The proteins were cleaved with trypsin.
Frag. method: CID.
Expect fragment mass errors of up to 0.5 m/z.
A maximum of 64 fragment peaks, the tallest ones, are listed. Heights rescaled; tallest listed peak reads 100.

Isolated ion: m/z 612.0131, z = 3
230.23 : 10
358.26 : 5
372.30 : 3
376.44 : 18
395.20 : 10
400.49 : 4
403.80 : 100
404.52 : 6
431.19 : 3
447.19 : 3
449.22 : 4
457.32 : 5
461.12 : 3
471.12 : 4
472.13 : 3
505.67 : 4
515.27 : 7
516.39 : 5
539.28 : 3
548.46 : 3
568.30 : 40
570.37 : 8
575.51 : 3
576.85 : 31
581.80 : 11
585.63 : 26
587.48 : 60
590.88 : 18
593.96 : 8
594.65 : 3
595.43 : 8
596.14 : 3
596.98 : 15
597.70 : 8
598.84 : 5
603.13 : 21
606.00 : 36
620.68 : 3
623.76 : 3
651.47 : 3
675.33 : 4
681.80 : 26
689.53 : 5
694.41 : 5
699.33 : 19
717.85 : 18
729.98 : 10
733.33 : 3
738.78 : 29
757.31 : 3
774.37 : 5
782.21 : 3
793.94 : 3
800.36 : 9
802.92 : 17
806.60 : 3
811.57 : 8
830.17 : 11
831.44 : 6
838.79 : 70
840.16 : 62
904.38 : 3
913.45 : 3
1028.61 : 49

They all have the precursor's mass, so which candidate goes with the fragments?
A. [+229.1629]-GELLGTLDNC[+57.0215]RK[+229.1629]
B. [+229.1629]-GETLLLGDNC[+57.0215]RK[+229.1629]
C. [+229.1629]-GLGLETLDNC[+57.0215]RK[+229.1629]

[+229.1629]-GLGLETLDNC[+57.0215]RK[+229.1629], candidate C. The counts of b and y ions that match are 12 for A, 9 for B and 16 for C.

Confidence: firm
Ions assigned:
m/z 403.80: y4++
m/z 1028.61: b8
m/z 568.30: y7++
m/z 606.00: precursor-H2O+++
m/z 699.33: b5
m/z 717.85: y10++
m/z 376.44: y1
m/z 729.98: b11++
m/z 800.36: b6
m/z 570.37: b4
m/z 774.37: y11++
m/z 689.53: y9++
m/z 358.26: y1-H2O
m/z 675.33: y3-NH3
m/z 806.60: y4
m/z 913.45: b7
m/z 372.30: a2